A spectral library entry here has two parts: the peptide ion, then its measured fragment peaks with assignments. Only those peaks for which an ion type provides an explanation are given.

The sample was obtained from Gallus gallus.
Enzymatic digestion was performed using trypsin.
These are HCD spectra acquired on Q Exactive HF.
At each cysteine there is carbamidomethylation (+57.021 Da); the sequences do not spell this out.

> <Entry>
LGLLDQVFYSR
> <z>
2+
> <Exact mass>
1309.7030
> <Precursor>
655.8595
|mz|I|label|
|---:|---:|---:|
|120.081|10000|immonium F|
|136.076|3872|immonium Y|
|143.118|1602|a2|
|171.113|2793|b2|
|175.119|1771|y1|
|799.412|816|y6|
|914.433|1285|y7|
|1027.521|819|y8|
P(correct): 99%

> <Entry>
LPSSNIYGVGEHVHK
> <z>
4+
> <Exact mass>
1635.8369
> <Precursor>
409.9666
|mz|I|label|
|---:|---:|---:|
|129.102|4143|y1-18|
|130.086|836|y1-17|
|136.076|10000|immonium Y|
|147.113|1024|y1|
|157.097|640|internal-GV|
|183.149|242|a2|
|185.092|251|internal-PS|
|193.097|185|internal-YG-28|
|211.145|235|b2|
|221.091|380|internal-YG|
|237.135|269|internal-HV|
|266.161|426|y2-18|
|284.172|785|y2|
|324.131|494|internal-GEH|
|383.240|213|y3|
|386.166|524|internal-PSSN|
|423.197|313|internal-VGEH|
|471.258|345|a5|
|481.240|360|b5-18|
|499.251|1001|b5|
|520.298|193|y4|
|584.341|183|a6|
|612.334|270|b6|
|706.362|837|y6|
|862.455|218|y8|
P(correct): 99%